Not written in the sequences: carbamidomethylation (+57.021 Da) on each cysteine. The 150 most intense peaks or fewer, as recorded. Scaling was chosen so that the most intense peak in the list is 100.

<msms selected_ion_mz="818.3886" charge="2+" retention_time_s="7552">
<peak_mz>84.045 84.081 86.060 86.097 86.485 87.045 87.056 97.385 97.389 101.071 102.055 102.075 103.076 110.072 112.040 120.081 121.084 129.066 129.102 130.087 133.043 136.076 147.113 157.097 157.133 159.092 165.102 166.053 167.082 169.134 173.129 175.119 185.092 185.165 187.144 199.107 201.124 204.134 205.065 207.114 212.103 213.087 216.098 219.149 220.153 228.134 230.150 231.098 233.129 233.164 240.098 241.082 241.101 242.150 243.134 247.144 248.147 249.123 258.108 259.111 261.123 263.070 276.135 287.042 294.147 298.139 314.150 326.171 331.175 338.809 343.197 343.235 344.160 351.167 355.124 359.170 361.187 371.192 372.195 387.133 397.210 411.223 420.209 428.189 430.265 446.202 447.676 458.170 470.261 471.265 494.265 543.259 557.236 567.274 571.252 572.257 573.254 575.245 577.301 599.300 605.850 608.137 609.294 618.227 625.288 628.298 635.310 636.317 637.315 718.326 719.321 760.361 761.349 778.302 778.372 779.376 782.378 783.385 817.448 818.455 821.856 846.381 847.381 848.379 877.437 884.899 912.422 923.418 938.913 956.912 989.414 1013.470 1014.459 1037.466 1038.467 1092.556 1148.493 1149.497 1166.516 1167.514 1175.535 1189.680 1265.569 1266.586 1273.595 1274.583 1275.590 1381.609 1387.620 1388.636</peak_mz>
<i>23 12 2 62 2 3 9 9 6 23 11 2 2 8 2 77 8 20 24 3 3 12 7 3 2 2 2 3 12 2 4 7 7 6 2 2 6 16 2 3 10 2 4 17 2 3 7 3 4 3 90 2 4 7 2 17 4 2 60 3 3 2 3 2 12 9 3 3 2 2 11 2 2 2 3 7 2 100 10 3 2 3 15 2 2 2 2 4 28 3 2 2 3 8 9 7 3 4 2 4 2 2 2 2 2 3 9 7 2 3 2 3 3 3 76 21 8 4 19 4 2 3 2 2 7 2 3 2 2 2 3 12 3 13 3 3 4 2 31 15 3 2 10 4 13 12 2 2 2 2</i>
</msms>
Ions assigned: 147.11: y1 | 204.13: y2 | 420.21: y4 | 567.27: y5 | 778.37: y7 | 877.44: y8 | 1037.47: y9 | 1166.52: y10 | 1265.57: y11 | 258.11: b2 | 371.19: b3 | 470.26: b4 | 599.30: b5 | 129.10: y1-H2O | 130.09: y1-NH3 | 760.36: y7-H2O | 761.35: y7-NH3 | 1148.49: y10-H2O | 575.25: y10-NH3^2+ | 240.10: b2-H2O | 241.08: b2-NH3 | 102.06: a1 | 343.20: a3 | 212.10: int. PN | 242.15: int. QL | 359.17: int. PNF | 446.20: int. PNFS | 84.05: Imm-E-H2O | 84.08: Imm-K-NH3 | 86.10: Imm-L/I | 87.06: Imm-N | 101.07: Imm-Q | 120.08: Imm-F | 133.04: Imm-C(cam) | 102.08: Imm-Q isotope | 121.08: Imm-F isotope | 241.10: b2-H2O isotope | 259.11: b2 isotope | 372.20: b3 isotope | 471.27: b4 isotope | 779.38: y7 isotope | 1038.47: y9 isotope | 1149.50: y10-H2O isotope | 1167.51: y10 isotope
Peptide call: (ac)-SQLVECVPNFSEGK
Confidence in the match: very strong
Modifications: acetylation on the N-terminus; Elemental formula: C70H110N18O25S; Theoretical neutral mass: 1634.7610 Da; Mass error: +1.0 ppm; Matched intensity: 64%; Species: Homo sapiens

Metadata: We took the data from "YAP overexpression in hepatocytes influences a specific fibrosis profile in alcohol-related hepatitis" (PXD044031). Sample: Homo sapiens. Recorded for this sample: material: liver tissue; extract: insoluble fraction (RIPA pellet re-extraction). Proteolytic enzyme: trypsin. The instrument was Q Exactive Plus, and the fragmentation method was HCD.